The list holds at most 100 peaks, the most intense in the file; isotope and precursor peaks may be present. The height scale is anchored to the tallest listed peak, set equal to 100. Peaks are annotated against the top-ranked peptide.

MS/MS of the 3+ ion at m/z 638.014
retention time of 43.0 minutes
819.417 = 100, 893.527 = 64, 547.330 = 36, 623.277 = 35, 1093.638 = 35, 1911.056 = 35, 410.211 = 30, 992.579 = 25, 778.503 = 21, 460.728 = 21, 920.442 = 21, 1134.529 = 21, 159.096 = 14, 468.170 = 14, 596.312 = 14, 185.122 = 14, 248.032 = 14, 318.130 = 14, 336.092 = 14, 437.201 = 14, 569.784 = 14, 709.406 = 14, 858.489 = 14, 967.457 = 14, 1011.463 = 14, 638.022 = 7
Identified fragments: y3 437.201; y4 623.277; y6 819.417; y6^2 410.211; y7 920.442; y7^2 460.728; y9 1134.529; b7 778.503; b8 893.527; b9 992.579; b10 1093.638; b10^2 547.330; internal WM 318.130
Suggested sequence: ALLRQPVDVTPVWMMR, probable, 90%
PTMs: none | Calculated monoisotopic mass: 1911.0223 Da | Matched intensity: 69% | Backbone bonds with an ion: 6 of 15 | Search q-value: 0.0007 | Protein: Uroporphyrinogen decarboxylase (hemE, Q8X6X5) | Location: 12-27 | Species: Escherichia coli | Residues whose order the peaks leave open: A1-V7, P11-V12, M14-R16

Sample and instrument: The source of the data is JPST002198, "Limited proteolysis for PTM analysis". Protease: trypsin. The experiment used TripleTOF 5600 as its mass spectrometer.